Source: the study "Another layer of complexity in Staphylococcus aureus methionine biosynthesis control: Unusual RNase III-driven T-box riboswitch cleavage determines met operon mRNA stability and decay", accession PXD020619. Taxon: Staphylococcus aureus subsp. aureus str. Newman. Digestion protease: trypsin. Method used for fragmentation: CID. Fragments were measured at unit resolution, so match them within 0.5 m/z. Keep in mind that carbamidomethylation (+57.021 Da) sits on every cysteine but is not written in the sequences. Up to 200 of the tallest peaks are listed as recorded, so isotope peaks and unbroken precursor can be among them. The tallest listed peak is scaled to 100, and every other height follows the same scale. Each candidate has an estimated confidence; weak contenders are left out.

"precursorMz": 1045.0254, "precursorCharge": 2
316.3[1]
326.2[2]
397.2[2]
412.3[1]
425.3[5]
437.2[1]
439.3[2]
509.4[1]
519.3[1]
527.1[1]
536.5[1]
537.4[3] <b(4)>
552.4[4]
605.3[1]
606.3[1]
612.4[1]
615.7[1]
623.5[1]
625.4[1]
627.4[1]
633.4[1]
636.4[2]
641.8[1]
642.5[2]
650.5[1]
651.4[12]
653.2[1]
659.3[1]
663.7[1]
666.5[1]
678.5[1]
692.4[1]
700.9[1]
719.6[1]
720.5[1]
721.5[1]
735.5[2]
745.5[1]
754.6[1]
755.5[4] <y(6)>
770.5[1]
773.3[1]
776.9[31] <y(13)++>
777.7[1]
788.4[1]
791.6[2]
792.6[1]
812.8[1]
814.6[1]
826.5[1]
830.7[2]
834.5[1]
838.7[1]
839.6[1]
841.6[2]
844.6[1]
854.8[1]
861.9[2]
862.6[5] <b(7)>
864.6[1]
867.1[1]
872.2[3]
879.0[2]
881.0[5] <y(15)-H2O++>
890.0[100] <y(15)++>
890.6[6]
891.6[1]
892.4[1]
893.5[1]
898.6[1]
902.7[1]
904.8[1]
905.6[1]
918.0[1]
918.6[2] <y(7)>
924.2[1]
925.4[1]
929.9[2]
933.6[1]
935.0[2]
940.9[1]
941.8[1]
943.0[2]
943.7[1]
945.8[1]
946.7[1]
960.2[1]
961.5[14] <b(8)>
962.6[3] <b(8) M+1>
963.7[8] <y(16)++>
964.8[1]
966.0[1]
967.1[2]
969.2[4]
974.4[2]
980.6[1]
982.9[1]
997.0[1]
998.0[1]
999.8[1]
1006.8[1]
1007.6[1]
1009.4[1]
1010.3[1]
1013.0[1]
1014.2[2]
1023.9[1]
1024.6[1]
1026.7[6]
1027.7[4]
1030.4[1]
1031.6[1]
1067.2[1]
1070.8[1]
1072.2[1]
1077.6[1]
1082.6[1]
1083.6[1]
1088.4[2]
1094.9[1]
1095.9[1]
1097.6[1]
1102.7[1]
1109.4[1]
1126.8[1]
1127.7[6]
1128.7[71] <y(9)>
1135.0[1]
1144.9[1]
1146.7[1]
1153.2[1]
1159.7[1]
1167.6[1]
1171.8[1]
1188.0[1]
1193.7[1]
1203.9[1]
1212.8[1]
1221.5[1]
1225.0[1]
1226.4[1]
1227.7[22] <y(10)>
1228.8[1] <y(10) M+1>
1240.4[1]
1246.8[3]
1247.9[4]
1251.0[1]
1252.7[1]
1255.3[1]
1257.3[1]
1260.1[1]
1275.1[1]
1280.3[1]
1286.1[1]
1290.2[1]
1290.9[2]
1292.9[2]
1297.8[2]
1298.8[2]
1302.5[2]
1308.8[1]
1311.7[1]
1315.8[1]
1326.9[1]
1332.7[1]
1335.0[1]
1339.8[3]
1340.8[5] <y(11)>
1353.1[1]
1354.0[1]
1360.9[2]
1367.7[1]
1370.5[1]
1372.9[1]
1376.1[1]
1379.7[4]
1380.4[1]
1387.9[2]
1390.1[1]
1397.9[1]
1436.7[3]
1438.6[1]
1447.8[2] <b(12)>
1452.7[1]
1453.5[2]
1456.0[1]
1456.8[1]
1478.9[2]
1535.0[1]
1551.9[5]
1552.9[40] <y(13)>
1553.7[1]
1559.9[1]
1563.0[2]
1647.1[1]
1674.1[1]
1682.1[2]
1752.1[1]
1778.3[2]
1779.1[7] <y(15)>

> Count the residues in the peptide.
17 amino acid residues.

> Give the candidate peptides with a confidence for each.
YFPEPDIVPLYIDDAWK(+8.01) (99%)

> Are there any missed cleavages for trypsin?
No, none.

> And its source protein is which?
Aspartyl/glutamyl-tRNA(Asn/Gln) amidotransferase subunit B (gatB, A6QIC7), residues 269 to 285.

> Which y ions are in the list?
y6, y7, y9, y10, y11, y13, y15 and y16.

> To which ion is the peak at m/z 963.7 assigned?
The signal at m/z 963.7 is annotated y(16)++: the last 16 residues (FPEPDIVPLYIDDAWK), charge 2+.